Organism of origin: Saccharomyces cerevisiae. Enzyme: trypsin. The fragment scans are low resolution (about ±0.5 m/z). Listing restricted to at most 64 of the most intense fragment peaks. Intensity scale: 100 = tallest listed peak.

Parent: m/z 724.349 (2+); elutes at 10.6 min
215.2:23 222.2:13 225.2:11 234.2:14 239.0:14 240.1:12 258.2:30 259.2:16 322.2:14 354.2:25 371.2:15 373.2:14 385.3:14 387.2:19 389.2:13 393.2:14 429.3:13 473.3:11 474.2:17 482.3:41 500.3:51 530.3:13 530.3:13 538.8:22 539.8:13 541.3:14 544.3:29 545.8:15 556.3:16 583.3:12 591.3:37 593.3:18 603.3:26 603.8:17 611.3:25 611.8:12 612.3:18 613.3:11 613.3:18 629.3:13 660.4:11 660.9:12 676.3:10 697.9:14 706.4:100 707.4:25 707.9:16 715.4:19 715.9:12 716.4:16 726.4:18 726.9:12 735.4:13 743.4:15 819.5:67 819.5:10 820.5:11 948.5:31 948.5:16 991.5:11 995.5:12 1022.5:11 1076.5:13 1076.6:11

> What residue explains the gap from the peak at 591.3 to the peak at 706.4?
The interval measures 115.1 and matches aspartate (D), residue mass 115.0.

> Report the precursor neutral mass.
1446.683 Da, calculated as (m/z − 1.00728) × 2.

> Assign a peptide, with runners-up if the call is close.
ELEQELDSTQQK - 99%

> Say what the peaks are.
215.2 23 a(2)
222.2 13 n/a
225.2 11 b(2)-H2O
234.2 14 n/a
239.0 14 n/a
240.1 12 n/a
258.2 30 y(2)-NH3
259.2 16 n/a
322.2 14 n/a
354.2 25 b(3)-H2O
371.2 15 n/a
373.2 14 n/a
385.3 14 y(3)-H2O
387.2 19 n/a
389.2 13 n/a
393.2 14 n/a
429.3 13 n/a
473.3 11 n/a
474.2 17 n/a
482.3 41 b(4)-H2O
500.3 51 b(4)
530.3 13 n/a
530.3 13 n/a
538.8 22 y(9)++
539.8 13 n/a
541.3 14 n/a
544.3 29 n/a
545.8 15 n/a
556.3 16 n/a
583.3 12 n/a
591.3 37 y(5)
593.3 18 n/a
603.3 26 y(10)++
603.8 17 n/a
611.3 25 b(5)-H2O
611.8 12 n/a
612.3 18 n/a
613.3 11 n/a
613.3 18 n/a
629.3 13 b(5)
660.4 11 n/a
660.9 12 n/a
676.3 10 n/a
697.9 14 n/a
706.4 100 y(6)
707.4 25 y(6) isotope
707.9 16 n/a
715.4 19 parent-H2O++
715.9 12 n/a
716.4 16 n/a
726.4 18 n/a
726.9 12 n/a
735.4 13 n/a
743.4 15 n/a
819.5 67 y(7)
819.5 10 n/a
820.5 11 n/a
948.5 31 y(8)
948.5 16 n/a
991.5 11 n/a
995.5 12 n/a
1022.5 11 n/a
1076.5 13 y(9)
1076.6 11 n/a

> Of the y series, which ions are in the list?
y5, y6, y7, y8, y9 and y10.